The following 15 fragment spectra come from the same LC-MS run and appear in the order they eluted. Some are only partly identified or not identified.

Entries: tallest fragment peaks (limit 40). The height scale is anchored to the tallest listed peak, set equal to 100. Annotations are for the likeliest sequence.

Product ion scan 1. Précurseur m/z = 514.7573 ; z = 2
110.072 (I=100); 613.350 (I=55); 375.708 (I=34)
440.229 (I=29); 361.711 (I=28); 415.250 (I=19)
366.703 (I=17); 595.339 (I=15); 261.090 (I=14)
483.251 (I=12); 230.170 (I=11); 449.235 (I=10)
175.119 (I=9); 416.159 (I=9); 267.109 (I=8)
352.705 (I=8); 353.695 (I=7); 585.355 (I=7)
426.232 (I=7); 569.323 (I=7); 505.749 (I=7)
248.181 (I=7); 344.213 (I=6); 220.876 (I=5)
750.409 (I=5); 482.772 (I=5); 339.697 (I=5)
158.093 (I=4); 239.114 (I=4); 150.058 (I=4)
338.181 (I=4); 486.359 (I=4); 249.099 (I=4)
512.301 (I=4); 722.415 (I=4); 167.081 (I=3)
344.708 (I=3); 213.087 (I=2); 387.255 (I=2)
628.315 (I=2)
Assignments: y1 at 150.058; y3 at 416.159; b1 at 344.213; b2 at 415.250; b3 at 512.301; b4 at 613.350; b5 at 750.409; b5^2+ at 375.708; b6^2+ at 440.229; y2-H2O at 261.090; b4-H2O at 595.339; b5-H2O^2+ at 366.703; a2 at 387.255; a4 at 585.355; a5 at 722.415; p-H2O^2+ at 505.749; internal-TH at 239.114; internal-HE-H2O at 249.099; internal-HE at 267.109; Imm-H at 110.072; tag ion at 230.170
First choice: [+229.1629]-NAPTHEM
Confidence: very high, 98%
PTMs: a TMT 6/10/11-plex tag on the N-terminus | Formula: C40[13C]4H70N11[15N]O14S | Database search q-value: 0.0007 | Residues the ladder does not order: none

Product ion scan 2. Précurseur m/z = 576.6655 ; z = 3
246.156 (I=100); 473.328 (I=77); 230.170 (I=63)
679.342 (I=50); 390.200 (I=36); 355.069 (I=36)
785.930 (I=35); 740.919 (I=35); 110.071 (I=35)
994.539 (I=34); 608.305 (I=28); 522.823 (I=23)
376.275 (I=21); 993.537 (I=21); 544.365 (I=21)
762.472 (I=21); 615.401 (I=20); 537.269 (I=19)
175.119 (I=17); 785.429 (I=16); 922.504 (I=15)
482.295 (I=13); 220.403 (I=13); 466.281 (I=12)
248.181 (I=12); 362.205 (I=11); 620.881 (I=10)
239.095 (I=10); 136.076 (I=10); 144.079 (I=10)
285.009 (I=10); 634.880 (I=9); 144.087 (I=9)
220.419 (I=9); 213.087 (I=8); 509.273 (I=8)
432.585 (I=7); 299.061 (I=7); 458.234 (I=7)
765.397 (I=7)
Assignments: nothing assigned
First choice: no confident match

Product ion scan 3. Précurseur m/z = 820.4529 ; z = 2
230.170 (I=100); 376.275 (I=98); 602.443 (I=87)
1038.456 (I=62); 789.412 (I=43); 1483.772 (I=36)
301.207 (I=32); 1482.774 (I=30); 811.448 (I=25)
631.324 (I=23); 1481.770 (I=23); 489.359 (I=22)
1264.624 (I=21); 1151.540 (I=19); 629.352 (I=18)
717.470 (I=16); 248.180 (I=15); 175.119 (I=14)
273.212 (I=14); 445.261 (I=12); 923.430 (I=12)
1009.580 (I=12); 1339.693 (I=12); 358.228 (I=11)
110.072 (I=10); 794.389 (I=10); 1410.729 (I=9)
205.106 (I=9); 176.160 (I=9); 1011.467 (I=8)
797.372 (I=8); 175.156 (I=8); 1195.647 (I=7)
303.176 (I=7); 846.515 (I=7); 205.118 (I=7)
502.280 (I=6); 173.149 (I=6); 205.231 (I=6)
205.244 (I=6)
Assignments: y1 at 376.275; y2 at 489.359; y3 at 602.443; y4 at 717.470; y5 at 846.515; y6 at 1009.580; y8 at 1195.647; y10 at 1339.693; b1 at 301.207; b2 at 358.228; b3 at 445.261; b4 at 502.280; b5 at 631.324; b6 at 794.389; b7 at 923.430; b8 at 1038.456; b9 at 1151.540; b10 at 1264.624; a1 at 273.212; p-H2O^2+ at 811.448; tag ion at 230.170
First choice: [+229.1629]-AGSGEYEDLIK[+229.1629]
Confidence: very high, 99%
PTMs: a TMT 6/10/11-plex tag on the N-terminus and a TMT 6/10/11-plex tag on K11 | Formula: C67[13C]8H120N14[15N]2O24 | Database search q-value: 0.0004 | Residues the ladder does not order: none

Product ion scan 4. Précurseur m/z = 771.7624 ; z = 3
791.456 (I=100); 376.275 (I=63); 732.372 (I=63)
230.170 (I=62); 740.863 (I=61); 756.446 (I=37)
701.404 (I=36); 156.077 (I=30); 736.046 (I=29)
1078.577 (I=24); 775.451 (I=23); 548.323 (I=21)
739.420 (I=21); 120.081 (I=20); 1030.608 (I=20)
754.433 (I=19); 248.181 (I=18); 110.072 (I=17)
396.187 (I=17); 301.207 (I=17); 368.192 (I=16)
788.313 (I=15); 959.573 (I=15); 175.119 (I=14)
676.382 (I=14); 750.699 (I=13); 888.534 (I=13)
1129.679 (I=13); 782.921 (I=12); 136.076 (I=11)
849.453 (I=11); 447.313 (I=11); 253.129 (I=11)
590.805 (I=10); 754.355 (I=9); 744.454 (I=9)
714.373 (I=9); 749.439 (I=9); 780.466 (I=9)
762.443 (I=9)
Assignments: y1 at 376.275; y4 at 749.439; y10^2+ at 791.456; b1 at 301.207; b6 at 732.372; b12^2+ at 782.921; tag ion at 230.170
First choice: [+229.1629]-AAGSTDPAAVK[+229.1629]DEIMK[+229.1629], carrying a sodium ion in place of a proton (+21.982 Da) at an undetermined site
Confidence: low, 40%

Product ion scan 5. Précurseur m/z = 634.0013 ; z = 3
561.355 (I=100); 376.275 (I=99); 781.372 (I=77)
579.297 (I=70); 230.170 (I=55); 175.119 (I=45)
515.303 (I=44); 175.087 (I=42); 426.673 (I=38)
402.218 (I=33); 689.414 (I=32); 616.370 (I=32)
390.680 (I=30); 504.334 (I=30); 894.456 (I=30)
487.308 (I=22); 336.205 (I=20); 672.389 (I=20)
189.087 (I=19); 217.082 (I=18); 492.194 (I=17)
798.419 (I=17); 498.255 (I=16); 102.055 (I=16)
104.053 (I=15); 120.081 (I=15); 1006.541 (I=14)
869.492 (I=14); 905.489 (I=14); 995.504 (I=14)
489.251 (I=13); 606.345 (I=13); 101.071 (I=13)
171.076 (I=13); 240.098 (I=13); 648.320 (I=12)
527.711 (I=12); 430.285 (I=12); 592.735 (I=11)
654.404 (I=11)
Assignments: y1 at 376.275; y2 at 504.334; y3 at 561.355; y4 at 689.414; y6 at 905.489; y7 at 1006.541; b3 at 579.297; b4 at 781.372; b5 at 894.456; b6 at 995.504; y2-NH3 at 487.308; y4-NH3 at 672.389; internal-TS-H2O at 171.076; internal-TS at 189.087; internal-SE at 217.082; Imm-Q at 101.071; Imm-E at 102.055; Imm-F at 120.081; tag ion at 230.170
First choice: [+229.1629]-FSDW[+15.9949]ITSEQGQK[+229.1629]
Confidence: high, 90%
PTMs: a TMT 6/10/11-plex tag on the N-terminus, oxidation on W4 and a TMT 6/10/11-plex tag on K12 | Formula: C79[13C]8H132N18[15N]2O27 | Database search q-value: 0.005 | Residues the ladder does not order: F1-D3, S7-E8

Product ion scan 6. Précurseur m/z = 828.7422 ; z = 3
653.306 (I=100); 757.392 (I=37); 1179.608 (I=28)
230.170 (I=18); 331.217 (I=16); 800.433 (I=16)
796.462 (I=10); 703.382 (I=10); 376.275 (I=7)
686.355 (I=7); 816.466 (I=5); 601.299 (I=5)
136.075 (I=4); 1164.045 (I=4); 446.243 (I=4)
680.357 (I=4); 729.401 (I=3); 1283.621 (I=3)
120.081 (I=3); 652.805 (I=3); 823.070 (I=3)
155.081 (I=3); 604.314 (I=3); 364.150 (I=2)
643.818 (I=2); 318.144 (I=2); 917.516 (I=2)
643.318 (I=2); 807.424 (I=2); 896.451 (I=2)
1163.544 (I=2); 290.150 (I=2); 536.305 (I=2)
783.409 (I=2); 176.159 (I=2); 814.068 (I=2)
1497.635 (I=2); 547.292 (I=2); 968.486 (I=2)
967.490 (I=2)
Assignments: y1 at 376.275; y2 at 536.305; y4 at 680.357; y10 at 1283.621; b2 at 446.243; b3 at 547.292; b4 at 604.314; b5 at 703.382; b6 at 816.466; b7 at 917.516; p-NH3^3+ at 823.070; Imm-F at 120.081; Imm-Y at 136.075; tag ion at 230.170
First choice: [+229.1629]-SETGVITFDPGYANTGSC[+57.0215]K[+229.1629], carrying a sodium ion in place of a proton (+21.982 Da) at an undetermined site
Confidence: high, 90%

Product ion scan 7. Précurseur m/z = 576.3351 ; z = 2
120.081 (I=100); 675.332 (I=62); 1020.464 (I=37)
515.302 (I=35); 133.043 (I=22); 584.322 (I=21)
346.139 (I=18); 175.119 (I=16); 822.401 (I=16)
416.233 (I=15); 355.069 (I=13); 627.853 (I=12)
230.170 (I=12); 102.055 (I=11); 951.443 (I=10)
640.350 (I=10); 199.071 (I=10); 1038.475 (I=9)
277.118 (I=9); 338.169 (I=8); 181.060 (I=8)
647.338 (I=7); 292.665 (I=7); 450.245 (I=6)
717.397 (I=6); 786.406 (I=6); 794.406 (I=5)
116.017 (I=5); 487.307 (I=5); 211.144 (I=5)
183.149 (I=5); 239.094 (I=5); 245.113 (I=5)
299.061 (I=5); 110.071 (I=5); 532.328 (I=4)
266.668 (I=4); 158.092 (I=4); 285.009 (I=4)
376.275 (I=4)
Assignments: y1 at 175.119; b5 at 717.397; y1-NH3 at 158.092; Imm-E at 102.055; Imm-F at 120.081; tag ion at 230.170
First choice: [+229.1629]-SALSEIFR
Confidence: low, 50%

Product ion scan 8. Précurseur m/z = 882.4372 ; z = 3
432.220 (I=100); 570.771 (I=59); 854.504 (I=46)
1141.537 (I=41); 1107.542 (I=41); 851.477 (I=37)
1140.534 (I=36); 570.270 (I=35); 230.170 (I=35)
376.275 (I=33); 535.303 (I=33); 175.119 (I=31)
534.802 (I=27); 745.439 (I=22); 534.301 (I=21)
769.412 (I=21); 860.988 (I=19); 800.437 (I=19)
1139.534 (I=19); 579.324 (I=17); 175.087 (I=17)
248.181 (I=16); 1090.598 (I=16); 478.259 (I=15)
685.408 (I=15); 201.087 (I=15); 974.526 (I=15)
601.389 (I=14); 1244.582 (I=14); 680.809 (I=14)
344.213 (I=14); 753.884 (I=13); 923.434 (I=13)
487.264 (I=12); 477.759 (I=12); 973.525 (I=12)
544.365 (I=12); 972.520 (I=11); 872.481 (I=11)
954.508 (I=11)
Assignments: y1 at 175.119; y4 at 432.220; y11 at 1139.534; y11^2+ at 570.270; y19^2+ at 923.434; b1 at 344.213; b4 at 685.408; b5 at 800.437; b7 at 972.520; b7-H2O at 954.508; tag ion at 230.170; b7 isotope at 973.525; b7 2nd isotope at 974.526
First choice: [+229.1629]-NLLDDATLAEAGAPPAETPDAGER plus a sodium ion in place of a proton (+21.982 Da), site not determined
Confidence: low, 40%

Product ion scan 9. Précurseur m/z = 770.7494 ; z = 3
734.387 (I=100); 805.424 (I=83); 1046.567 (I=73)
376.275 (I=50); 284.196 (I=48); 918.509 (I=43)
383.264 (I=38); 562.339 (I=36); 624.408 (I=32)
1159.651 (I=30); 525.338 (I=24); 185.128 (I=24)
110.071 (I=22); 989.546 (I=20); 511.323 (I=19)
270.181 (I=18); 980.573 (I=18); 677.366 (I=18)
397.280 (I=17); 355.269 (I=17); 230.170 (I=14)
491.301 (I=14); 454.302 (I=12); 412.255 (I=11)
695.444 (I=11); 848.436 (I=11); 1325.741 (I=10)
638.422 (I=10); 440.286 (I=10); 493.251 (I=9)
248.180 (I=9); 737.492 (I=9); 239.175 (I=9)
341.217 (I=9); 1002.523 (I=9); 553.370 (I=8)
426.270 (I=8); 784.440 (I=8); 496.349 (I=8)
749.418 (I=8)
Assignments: y9 at 1002.523; y12 at 1325.741; b6 at 848.436; b7^2+ at 493.251; b6-CH4SO at 784.440; p-CH4SO^3+ at 749.418; Imm-H at 110.071; tag ion at 230.170
First choice: [+229.1629]-M[+15.9949]SLAAEHPLIEQLVAGTER
Confidence: very low, 30%

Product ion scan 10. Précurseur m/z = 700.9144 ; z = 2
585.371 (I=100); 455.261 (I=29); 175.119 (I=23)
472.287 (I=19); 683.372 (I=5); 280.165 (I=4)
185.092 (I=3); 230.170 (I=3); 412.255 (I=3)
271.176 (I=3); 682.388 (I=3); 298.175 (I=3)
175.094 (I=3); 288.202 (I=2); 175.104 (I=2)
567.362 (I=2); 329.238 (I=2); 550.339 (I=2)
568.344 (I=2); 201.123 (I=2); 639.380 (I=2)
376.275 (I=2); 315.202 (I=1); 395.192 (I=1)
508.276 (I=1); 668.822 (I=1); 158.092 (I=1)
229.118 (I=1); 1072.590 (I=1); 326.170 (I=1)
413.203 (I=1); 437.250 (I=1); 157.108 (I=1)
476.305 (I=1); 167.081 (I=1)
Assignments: y1 at 376.275; y3 at 550.339; y7 at 1072.590; b1 at 329.238; b2 at 476.305; tag ion at 230.170
First choice: [+229.1629]-VFLFDSSK[+229.1629]
Confidence: low, 40%

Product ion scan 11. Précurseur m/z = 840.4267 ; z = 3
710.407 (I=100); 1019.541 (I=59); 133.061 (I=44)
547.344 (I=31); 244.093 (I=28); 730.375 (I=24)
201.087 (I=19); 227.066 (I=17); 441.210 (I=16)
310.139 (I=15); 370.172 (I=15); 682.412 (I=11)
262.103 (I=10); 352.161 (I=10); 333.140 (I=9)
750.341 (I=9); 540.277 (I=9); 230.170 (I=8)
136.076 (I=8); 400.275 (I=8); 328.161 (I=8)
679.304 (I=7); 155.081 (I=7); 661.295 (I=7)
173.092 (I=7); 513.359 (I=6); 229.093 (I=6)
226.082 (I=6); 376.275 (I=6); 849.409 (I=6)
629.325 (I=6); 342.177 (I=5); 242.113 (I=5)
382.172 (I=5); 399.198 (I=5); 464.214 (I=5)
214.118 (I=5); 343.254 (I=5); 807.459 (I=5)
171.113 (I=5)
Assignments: y1 at 133.061; y2 at 262.103; y3 at 333.140; b2 at 400.275; b3 at 547.344; b4 at 710.407; b5 at 807.459; b7 at 1019.541; y2-H2O at 244.093; a4 at 682.412; internal-PG at 155.081; internal-AV at 171.113; internal-AE-CO at 173.092; internal-AE at 201.087; internal-NV at 214.118; internal-GGN at 229.093; internal-PGS at 242.113; internal-PPD at 310.139; internal-GGNV at 328.161; internal-LGGN at 342.177; internal-PGSQ at 370.172; internal-PGSQA at 441.210; internal-PPDPG at 464.214; internal-PGSQAV at 540.277; Imm-Y at 136.076; tag ion at 230.170
First choice: [+229.1629]-GLFYPPDPGSQAVSTLGGNVAEN
Confidence: high, 90%
PTMs: a TMT 6/10/11-plex tag on the N-terminus | Formula: C109[13C]4H172N27[15N]O37 | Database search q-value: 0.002 | Residues the ladder does not order: G1-L2, P6-D7, P8-V20

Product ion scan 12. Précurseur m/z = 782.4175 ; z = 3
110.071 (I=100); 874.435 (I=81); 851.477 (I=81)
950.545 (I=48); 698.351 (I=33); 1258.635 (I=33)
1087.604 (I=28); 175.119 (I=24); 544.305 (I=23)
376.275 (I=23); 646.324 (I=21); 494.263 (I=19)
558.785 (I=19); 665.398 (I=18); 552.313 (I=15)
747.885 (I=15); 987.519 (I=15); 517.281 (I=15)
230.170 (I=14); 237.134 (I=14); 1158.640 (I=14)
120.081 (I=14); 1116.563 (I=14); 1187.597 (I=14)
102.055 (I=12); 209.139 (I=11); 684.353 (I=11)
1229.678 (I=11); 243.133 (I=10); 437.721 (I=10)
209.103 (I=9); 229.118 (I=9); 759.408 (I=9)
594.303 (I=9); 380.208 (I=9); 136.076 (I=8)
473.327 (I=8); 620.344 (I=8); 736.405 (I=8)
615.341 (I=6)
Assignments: y1 at 175.119; y9 at 1158.640; y10 at 1229.678; y10^2+ at 615.341; y12^2+ at 736.405; b6 at 874.435; b7 at 987.519; b8 at 1116.563; b9 at 1187.597; Imm-E at 102.055; Imm-F at 120.081; tag ion at 230.170
First choice: [+229.1629]-GVFPEN[+0.9840]IEADVSEQRLRR
Confidence: low, 50%

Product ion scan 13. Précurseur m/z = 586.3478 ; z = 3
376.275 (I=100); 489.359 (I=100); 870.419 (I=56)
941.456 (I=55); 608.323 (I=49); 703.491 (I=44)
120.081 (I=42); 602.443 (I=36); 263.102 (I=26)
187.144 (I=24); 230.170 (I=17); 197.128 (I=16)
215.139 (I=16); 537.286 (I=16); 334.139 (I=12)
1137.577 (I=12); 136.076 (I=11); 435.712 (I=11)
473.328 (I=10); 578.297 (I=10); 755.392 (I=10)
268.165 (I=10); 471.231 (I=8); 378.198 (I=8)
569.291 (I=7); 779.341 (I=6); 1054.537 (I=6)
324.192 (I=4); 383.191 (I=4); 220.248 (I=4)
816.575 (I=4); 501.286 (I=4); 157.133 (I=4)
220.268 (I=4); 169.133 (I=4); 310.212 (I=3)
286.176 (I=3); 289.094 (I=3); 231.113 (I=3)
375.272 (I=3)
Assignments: y1 at 376.275; y2 at 489.359; y3 at 602.443; y4 at 703.491; y5 at 816.575; b3 at 537.286; b4 at 608.323; b5 at 755.392; b6 at 870.419; b7 at 941.456; b8 at 1054.537; b9-H2O at 1137.577; internal-IT-CO at 187.144; internal-IT-H2O at 197.128; internal-IT at 215.139; internal-FD at 263.102; internal-AIT-H2O at 268.165; internal-AIT at 286.176; internal-AFD at 334.139; Imm-F at 120.081; Imm-Y at 136.076; tag ion at 230.170
First choice: [+229.1629]-SGYAFDAITLLK[+229.1629]
Confidence: very high, 99%
PTMs: a TMT 6/10/11-plex tag on the N-terminus and a TMT 6/10/11-plex tag on K12 | Formula: C77[13C]8H135N15[15N]2O22 | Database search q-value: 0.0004 | Residues the ladder does not order: S1-Y3

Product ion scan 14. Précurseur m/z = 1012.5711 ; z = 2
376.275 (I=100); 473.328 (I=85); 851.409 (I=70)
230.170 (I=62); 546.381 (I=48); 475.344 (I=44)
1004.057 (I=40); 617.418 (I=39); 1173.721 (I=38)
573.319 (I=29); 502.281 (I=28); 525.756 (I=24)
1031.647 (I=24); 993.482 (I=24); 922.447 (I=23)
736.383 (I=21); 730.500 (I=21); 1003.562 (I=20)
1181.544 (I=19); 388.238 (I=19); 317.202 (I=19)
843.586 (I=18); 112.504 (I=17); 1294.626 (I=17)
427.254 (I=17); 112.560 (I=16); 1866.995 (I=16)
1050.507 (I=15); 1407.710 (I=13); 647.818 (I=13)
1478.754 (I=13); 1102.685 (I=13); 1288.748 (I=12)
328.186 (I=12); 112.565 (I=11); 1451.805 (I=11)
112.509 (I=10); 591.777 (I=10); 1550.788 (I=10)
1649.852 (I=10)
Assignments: y1 at 376.275; y2 at 475.344; y3 at 546.381; y4 at 617.418; y5 at 730.500; y6 at 843.586; y8 at 1031.647; y9 at 1102.685; y10 at 1173.721; y11 at 1288.748; y12 at 1451.805; b1 at 317.202; b2 at 388.238; b3 at 502.281; b4 at 573.319; b5 at 736.383; b6 at 851.409; b7 at 922.447; b8 at 993.482; b9 at 1050.507; b10 at 1181.544; b11 at 1294.626; b12 at 1407.710; b13 at 1478.754; p-H2O^2+ at 1003.562; p-NH3^2+ at 1004.057; tag ion at 230.170
First choice: [+229.1629]-SANAYDAAGMLLAAVK[+229.1629]
Confidence: very high, 99%
PTMs: a TMT 6/10/11-plex tag on the N-terminus and a TMT 6/10/11-plex tag on K16 | Formula: C84[13C]8H152N20[15N]2O26S | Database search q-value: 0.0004 | Residues the ladder does not order: none

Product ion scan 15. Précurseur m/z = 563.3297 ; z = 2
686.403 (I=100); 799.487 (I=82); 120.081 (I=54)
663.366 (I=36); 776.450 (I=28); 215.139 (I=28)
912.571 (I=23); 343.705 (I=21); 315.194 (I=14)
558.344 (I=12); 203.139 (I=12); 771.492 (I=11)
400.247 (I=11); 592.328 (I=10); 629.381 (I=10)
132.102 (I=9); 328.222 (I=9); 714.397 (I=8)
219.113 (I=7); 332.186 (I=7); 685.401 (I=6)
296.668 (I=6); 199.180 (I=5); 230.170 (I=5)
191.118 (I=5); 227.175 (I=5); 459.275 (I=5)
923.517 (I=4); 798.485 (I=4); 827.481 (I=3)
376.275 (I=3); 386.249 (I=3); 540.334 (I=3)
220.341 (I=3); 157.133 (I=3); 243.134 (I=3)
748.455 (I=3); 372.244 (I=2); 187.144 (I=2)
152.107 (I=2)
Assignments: y1 at 132.102; y2 at 203.139; b3 at 592.328; b4 at 663.366; b5 at 776.450; b6 at 923.517; a5 at 748.455; Imm-F at 120.081; tag ion at 230.170
First choice: [+229.1629]-YAQALFAL
Confidence: very high, 98%
PTMs: a TMT 6/10/11-plex tag on the N-terminus | Formula: C52[13C]4H85N10[15N]O13 | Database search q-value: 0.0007 | Residues the ladder does not order: Y1-Q3

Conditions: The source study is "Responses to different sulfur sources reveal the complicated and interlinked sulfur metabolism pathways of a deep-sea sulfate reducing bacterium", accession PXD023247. Derived from Oceanidesulfovibrio marinus. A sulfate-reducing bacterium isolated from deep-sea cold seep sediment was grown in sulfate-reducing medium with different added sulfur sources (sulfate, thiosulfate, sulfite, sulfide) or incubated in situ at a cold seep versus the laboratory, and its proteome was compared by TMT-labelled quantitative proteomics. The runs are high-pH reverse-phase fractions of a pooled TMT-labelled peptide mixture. Recorded for this sample: run type: fraction series; strain: CS1; material: cells. Digested with trypsin. The spectra come from Q Exactive Plus, and fragmentation was by HCD.